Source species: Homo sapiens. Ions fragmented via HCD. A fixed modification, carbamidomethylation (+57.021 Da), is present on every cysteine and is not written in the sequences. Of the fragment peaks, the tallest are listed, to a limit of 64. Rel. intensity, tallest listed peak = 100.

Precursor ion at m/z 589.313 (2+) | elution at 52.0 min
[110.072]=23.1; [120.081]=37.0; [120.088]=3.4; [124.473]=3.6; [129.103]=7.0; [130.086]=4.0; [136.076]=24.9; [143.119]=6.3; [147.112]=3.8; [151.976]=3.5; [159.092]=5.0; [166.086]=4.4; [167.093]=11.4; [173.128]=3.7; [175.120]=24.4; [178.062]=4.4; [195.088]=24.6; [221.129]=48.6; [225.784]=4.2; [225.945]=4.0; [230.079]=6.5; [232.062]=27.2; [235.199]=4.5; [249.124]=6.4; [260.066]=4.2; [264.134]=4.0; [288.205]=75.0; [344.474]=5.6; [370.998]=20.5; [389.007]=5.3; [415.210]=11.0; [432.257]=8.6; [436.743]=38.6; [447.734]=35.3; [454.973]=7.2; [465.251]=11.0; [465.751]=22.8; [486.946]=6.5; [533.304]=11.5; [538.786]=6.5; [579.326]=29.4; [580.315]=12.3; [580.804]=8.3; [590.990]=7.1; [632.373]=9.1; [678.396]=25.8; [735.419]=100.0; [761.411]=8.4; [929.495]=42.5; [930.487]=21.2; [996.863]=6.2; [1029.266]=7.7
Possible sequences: {"TFGHGVFSGLR": "secure"}
Chemical formula: C54H80N16O14
Theoretical neutral mass: 1176.6040 Da
Matched intensity: 63%
Bonds covered: 9 of 10
Protein's organism: Homo sapiens
Measured neutral mass: 1176.611 Da
Interpreted peaks:
[110.072]=23.1 [imm H]; [120.081]=37.0 [imm F]; [120.088]=3.4 [unassigned]; [124.473]=3.6 [unassigned]; [129.103]=7.0 [unassigned]; [130.086]=4.0 [unassigned]; [136.076]=24.9 [unassigned]; [143.119]=6.3 [unassigned]; [147.112]=3.8 [unassigned]; [151.976]=3.5 [unassigned]; [159.092]=5.0 [unassigned]; [166.086]=4.4 [unassigned]; [167.093]=11.4 [int(GH-CO)]; [173.128]=3.7 [unassigned]; [175.120]=24.4 [y1]; [178.062]=4.4 [unassigned]; [195.088]=24.6 [int(GH)]; [221.129]=48.6 [a2]; [225.784]=4.2 [unassigned]; [225.945]=4.0 [unassigned]; [230.079]=6.5 [unassigned]; [232.062]=27.2 [unassigned]; [235.199]=4.5 [unassigned]; [249.124]=6.4 [b2]; [260.066]=4.2 [unassigned]; [264.134]=4.0 [unassigned]; [288.205]=75.0 [y2]; [344.474]=5.6 [unassigned]; [370.998]=20.5 [unassigned]; [389.007]=5.3 [unassigned]; [415.210]=11.0 [unassigned]; [432.257]=8.6 [y4]; [436.743]=38.6 [y8 2+]; [447.734]=35.3 [unassigned]; [454.973]=7.2 [unassigned]; [465.251]=11.0 [y9 2+]; [465.751]=22.8 [unassigned]; [486.946]=6.5 [unassigned]; [533.304]=11.5 [unassigned]; [538.786]=6.5 [y10 2+]; [579.326]=29.4 [y5]; [580.315]=12.3 [precursor-H2O 2+]; [580.804]=8.3 [precursor-NH3 2+]; [590.990]=7.1 [unassigned]; [632.373]=9.1 [unassigned]; [678.396]=25.8 [y6]; [735.419]=100.0 [y7]; [761.411]=8.4 [unassigned]; [929.495]=42.5 [y9]; [930.487]=21.2 [unassigned]; [996.863]=6.2 [unassigned]; [1029.266]=7.7 [unassigned]